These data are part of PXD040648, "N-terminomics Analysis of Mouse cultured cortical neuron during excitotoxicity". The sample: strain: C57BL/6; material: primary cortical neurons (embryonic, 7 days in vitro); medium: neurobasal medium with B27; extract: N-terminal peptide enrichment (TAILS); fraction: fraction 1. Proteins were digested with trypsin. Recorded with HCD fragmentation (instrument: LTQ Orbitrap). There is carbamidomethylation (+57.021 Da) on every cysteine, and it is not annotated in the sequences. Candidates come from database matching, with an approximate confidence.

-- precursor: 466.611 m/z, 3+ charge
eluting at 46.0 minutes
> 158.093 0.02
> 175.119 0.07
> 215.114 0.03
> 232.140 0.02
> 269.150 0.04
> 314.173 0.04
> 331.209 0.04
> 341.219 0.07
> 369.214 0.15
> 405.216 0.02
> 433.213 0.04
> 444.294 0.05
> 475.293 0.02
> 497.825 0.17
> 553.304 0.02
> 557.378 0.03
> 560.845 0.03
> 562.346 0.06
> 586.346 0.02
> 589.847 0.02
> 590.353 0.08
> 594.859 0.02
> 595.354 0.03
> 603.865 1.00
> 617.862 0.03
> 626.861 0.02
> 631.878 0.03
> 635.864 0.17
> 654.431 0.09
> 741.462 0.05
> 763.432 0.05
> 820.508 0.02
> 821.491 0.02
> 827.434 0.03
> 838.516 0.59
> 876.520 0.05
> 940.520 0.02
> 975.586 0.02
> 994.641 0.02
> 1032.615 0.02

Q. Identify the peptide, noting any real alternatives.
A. [+28.0313]-VM[+15.9949]EK[+28.0313]PSPLLVGR (90%)

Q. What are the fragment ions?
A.
175.119 → y1 +R
232.140 → y2 +G
331.209 → y3 +V
444.294 → y4 +L
557.378 → y5 +L
654.431 → y6 +P
741.462 → y7 +S
838.516 → y8 +P
994.641 → y9 +K[+28.0313]
497.825 → y9++
562.346 → y10++ +E
635.864 → y11++ +M[+15.9949]
158.093 → y1-NH3
215.114 → y2-NH3
820.508 → y8-H2O
821.491 → y8-NH3
603.865 → y11-CH4SO++
626.861 → y11-H2O++
341.219 → internal K[+28.0313]PS
433.213 → internal M[+15.9949]EK[+28.0313]

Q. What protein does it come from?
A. Ras GTPase-activating protein-binding protein 1 (G3bp1, P97855), residues 2 to 13; it is shared, with other genes numbering 1.